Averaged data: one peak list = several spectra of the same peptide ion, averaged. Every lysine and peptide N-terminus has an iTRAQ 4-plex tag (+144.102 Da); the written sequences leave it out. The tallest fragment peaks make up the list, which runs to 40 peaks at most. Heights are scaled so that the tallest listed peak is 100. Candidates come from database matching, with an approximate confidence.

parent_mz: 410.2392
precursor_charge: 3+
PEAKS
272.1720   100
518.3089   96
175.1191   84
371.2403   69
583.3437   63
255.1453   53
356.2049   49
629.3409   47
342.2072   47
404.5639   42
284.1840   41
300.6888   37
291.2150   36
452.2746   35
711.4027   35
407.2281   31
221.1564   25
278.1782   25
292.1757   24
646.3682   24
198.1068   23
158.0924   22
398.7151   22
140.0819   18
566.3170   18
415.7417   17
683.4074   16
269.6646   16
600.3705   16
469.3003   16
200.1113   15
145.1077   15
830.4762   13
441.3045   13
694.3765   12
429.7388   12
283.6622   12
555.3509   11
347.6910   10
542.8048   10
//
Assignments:
175.1191	y1
272.1720	y2
371.2403	y3
518.3089	y4
646.3682	y5
469.3003	b3
583.3437	b4
292.1757	b4^2+
711.4027	b5
356.2049	b5^2+
429.7388	b6^2+
158.0924	y1-NH3
255.1453	y2-NH3
629.3409	y5-NH3
452.2746	b3-NH3
566.3170	b4-NH3
283.6622	b4-NH3^2+
694.3765	b5-NH3
347.6910	b5-NH3^2+
441.3045	a3
555.3509	a4
683.4074	a5
404.5639	parent-NH3^3+
145.1077	tag ion
Candidate: RPANQFVPR (very high, 99%)
Explained intensity: 69%
Backbone bonds with an ion: 6 of 8

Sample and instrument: The sample is from Plasmodium falciparum. Fragmented using HCD.